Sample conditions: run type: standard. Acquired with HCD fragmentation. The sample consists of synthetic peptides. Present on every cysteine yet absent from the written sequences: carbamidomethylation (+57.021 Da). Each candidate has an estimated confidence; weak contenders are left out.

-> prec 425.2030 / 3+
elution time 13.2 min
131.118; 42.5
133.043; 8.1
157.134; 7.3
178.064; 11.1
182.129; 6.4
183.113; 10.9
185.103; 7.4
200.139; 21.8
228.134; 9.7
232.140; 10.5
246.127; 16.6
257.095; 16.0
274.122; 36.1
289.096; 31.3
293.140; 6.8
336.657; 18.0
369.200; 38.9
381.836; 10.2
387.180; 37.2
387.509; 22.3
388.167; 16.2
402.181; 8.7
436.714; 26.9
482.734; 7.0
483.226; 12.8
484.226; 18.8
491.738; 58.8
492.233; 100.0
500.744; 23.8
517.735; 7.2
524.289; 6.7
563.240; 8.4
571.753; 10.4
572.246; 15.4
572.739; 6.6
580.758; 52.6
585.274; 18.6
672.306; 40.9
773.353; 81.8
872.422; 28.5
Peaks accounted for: y2 +GR at 232.140; y3 +H at 369.200; y3^2 at 185.103; y4 +D at 484.226; y5 +T at 585.274; y5^2 at 293.140; y6 +S at 672.306; y6^2 at 336.657; y7 +T at 773.353; y7^2 at 387.180; y8 +V at 872.422; y8^2 at 436.714; y9^2 +Q at 500.744; y10^2 +C at 580.758; y10^3 at 387.509; b2 +LC at 274.122; b3 +Q at 402.181; y9-H2O^2 at 491.738; y9-NH3^2 at 492.233; y10-H2O^2 at 571.753; y10-NH3^2 at 572.246; a2 at 246.127; int(QV-CO) at 200.139; int(QV) at 228.134; int(CQ) at 289.096; int(CQV) at 388.167; Imm-C(cam) at 133.043
Rank 1: LCQVTSTDHGR (0.99)
Precursor error: -0.7 ppm
Backbone bonds with an ion: 9 of 10
Residues whose order the peaks leave open: G10-R11